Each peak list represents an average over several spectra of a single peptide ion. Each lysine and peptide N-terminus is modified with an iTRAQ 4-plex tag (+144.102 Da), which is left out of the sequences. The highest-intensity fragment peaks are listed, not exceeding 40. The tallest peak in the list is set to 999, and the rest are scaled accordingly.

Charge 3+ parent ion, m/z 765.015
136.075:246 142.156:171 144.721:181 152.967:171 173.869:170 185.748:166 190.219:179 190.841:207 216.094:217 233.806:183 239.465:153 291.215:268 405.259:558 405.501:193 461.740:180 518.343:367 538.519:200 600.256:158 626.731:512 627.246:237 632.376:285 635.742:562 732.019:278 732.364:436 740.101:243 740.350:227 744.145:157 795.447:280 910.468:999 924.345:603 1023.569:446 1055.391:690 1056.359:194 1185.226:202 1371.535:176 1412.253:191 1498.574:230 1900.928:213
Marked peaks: [(291.22, "y1"), (405.26, "y2"), (518.34, "y3"), (632.38, "y4"), (795.45, "y5"), (910.47, "y6"), (1023.57, "y7"), (924.35, "b7"), (1055.39, "b8"), (1498.57, "b12"), (216.09, "int(NT)"), (136.08, "Y immonium")]
Best candidate: NM[+15.9949]SSNDDMNTIDYNLNK
Estimated probability: 98%
Theoretical neutral mass: 2292.0242 Da; Explained intensity: 47%; Backbone bonds with an ion: 9 of 16

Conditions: Organism: Plasmodium falciparum. Frag. method: HCD.